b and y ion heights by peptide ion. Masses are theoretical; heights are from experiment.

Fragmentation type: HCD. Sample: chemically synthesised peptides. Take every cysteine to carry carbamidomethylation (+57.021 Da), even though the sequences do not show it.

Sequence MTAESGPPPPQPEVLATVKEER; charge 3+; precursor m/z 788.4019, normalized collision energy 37
175.119 20 y1+
233.095 20 b2+
304.133 5 b3+
304.162 23 y2+
381.211 2 y6++
416.730 3 y7++
433.204 6 y3+
473.272 2 y8++
522.806 3 y9++
561.299 14 y4+
577.229 7 b6+
635.854 15 y11++
660.367 11 y5+
674.281 4 b7+
748.409 11 y13++
761.415 22 y6+
771.334 5 b8+
796.936 100 y14++
832.452 35 y7+
845.462 29 y15++
868.387 2 b9+
893.989 15 y16++
945.536 29 y8+
1044.605 16 y9+
1173.647 6 y10+
1270.700 89 y11+
1398.759 6 y12+
1495.812 35 y13+
1592.864 34 y14+
1689.917 13 y15+

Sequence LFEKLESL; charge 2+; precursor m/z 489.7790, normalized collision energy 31
132.102 41 y1+
219.134 41 y2+
261.160 35 b2+
348.177 4 y3+
390.202 8 b3+
433.237 6 y7++
461.261 8 y4+
518.297 37 b4+
589.356 37 y5+
631.381 12 b5+
718.398 100 y6+
760.424 14 b6+
847.456 23 b7+
865.467 71 y7+

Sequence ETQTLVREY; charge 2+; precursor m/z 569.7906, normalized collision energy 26
182.081 11 y1+
231.098 9 b2+
311.124 3 y2+
340.192 1 y5++
359.156 5 b3+
414.732 1 b7++
454.745 10 y7++
460.204 6 b4+
467.225 77 y3+
479.254 1 b8++
505.269 3 y8++
566.293 100 y4+
573.288 3 b5+
672.356 2 b6+
679.377 56 y5+
780.425 82 y6+
828.457 5 b7+
908.484 31 y7+
957.500 4 b8+
1009.531 2 y8+

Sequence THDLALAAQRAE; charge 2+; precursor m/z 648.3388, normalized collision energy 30
239.114 100 b2+
354.141 60 b3+
467.225 29 b4+
503.257 6 y4+
538.262 30 b5+
574.294 30 y5+
574.812 14 b11++
597.815 23 y11++
645.331 53 y6+
651.346 18 b6+
722.383 9 b7+
758.416 49 y7+
793.420 9 b8+
829.453 55 y8+
942.537 44 y9+
1057.564 86 y10+

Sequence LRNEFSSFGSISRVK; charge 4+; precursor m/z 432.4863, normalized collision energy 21
147.113 2 y1+
257.143 8 b4++
270.192 2 b2+
298.512 3 y8+++
327.522 4 y9+++
330.677 8 b5++
345.219 2 y6++
356.533 5 y10+++
373.730 21 y7++
374.193 6 b6++
384.235 3 b3+
405.556 2 y11+++
447.264 30 y8++
489.314 6 y4+
490.780 51 y9++
513.278 40 b4+
534.296 100 y10++
538.618 2 y14+++
602.398 3 y5+
607.830 9 y11++
660.346 11 b5+
689.430 2 y6+
729.373 2 y13++
746.452 8 y7+
747.378 2 b6+
834.410 3 b7+

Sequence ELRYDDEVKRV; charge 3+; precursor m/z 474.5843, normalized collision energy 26
118.086 1 y1+
201.645 7 y3++
243.134 1 b2+
251.179 81 y4++
274.187 13 y2+
315.700 30 y5++
373.214 100 y6++
396.680 2 b6++
399.235 4 b3+
402.282 84 y3+
430.727 5 y7++
461.201 6 b7++
501.351 52 y4+
512.259 12 y8++
562.298 3 b4+
590.309 20 y9++
630.393 12 y5+
646.852 14 y10++
652.833 12 b10++
677.325 59 b5+
745.420 4 y6+
792.352 64 b6+
860.447 2 y7+
921.395 62 b7+
1020.463 4 b8+

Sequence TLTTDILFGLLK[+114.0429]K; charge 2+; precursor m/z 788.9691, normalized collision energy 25
147.113 23 y1+
215.139 38 b2+
316.187 19 b3+
389.251 27 y2+
417.234 3 b4+
502.335 22 y3+
532.261 30 b5+
580.856 3 y9++
615.419 14 y4+
631.379 10 y10++
645.345 34 b6+
672.440 89 y5+
681.903 92 y11++
738.445 6 y12++
758.429 21 b7+
819.509 98 y6+
905.498 10 b8+
932.593 100 y7+
962.519 7 b9+
1045.677 35 y8+
1075.603 11 b10+
1160.704 33 y9+
1188.688 5 b11+
1261.751 31 y10+
1362.799 53 y11+
1430.825 15 b12+

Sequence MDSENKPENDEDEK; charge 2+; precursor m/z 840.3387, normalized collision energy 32
147.113 11 y1+
247.075 12 b2+
276.155 24 y2+
334.107 7 b3+
391.182 10 y3+
463.149 7 b4+
520.225 10 y4+
577.192 8 b5+
705.287 4 b6+
717.305 25 y12++
749.295 11 y6+
774.818 7 y13++
975.390 100 y8+
1103.485 12 y9+
1160.452 2 b10+
1217.528 4 y10+
1404.522 16 b12+

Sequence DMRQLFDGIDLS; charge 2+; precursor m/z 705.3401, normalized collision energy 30
106.050 3 y1+
219.134 22 y2+
334.161 4 y3+
396.197 1 b6++
403.176 7 b3+
453.711 3 b7++
482.221 9 b8++
531.234 6 b4+
538.763 5 b9++
596.277 6 b10++
644.318 31 b5+
791.387 36 b6+
906.414 37 b7+
963.435 46 b8+
1076.519 34 b9+
1163.605 2 y10+
1191.546 100 b10+

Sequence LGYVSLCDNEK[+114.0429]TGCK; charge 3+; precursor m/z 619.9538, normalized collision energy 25
147.113 5 y1+
171.113 12 b2+
307.143 2 y2+
334.176 28 b3+
364.165 10 y3+
433.245 6 b4+
465.213 16 y4+
475.722 2 y7++
520.277 4 b5+
533.235 1 y8++
613.250 33 y9++
633.361 1 b6+
669.792 21 y10++
707.350 9 y5+
713.308 100 y11++
762.843 57 y12++
836.393 6 y6+
844.374 30 y13++
872.885 59 y14++
908.418 1 b8+
950.436 6 y7+
1065.463 11 y8+
1225.494 15 y9+
1338.578 3 y10+
1425.610 5 y11+

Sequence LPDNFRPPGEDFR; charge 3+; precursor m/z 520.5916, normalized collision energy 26
211.144 7 b2+
322.187 56 y2+
409.196 5 y7++
487.246 5 y8++
560.780 9 y9++
617.802 23 y10++
619.794 21 b11++
675.315 93 y11++
723.842 100 y12++

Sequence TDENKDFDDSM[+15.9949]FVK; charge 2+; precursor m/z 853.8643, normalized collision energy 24
147.113 27 y1+
217.082 16 b2+
246.181 26 y2+
346.124 19 b3+
393.250 16 y3+
460.167 25 b4+
540.285 8 y4+
588.262 18 b5+
624.284 14 y10++
627.317 51 y5+
657.743 16 b11++
681.306 49 y11++
703.289 40 b6+
731.277 10 b12++
742.344 32 y6+
745.827 90 y12++
780.812 8 b13++
803.341 11 y13++
850.358 16 b7+
857.371 31 y7+
965.385 37 b8+
1004.439 42 y8+
1080.412 36 b9+
1119.466 100 y9+
1167.444 3 b10+
1247.561 20 y10+
1314.479 12 b11+
1361.604 7 y11+
1461.547 9 b12+
1560.616 16 b13+

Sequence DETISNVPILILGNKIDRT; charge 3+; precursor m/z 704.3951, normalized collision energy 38
120.066 3 y1+
245.077 100 b2+
276.167 20 y2+
346.124 41 b3+
391.194 6 y3+
458.764 7 y8++
459.209 1 b4+
504.278 7 y4+
571.848 12 y10++
628.390 3 y11++
632.373 5 y5+
676.917 54 y12++
726.451 4 y13++
746.416 6 y6+
759.352 2 b7+
803.437 47 y7+
804.454 12 b15++
826.988 5 y15++
916.521 44 y8+
918.509 2 b17++
1029.605 25 y9+
1142.689 20 y10+
1255.773 6 y11+
1352.826 29 y12+

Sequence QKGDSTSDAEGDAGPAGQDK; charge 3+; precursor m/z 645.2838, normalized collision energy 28
147.113 4 y1+
262.140 12 y2+
308.158 35 y6++
336.669 13 y7++
372.188 6 y8++
410.178 16 b8++
445.696 13 b9++
447.220 32 y4+
458.212 13 y10++
510.217 15 b10++
518.257 5 y5+
558.252 5 y12++
596.242 36 b12++
615.310 70 y6+
631.760 7 b13++
672.331 100 y7+
743.368 44 y8+
819.348 18 b8+
858.395 27 y9+
890.385 16 b9+
915.417 79 y10+
1019.428 12 b10+
1044.459 21 y11+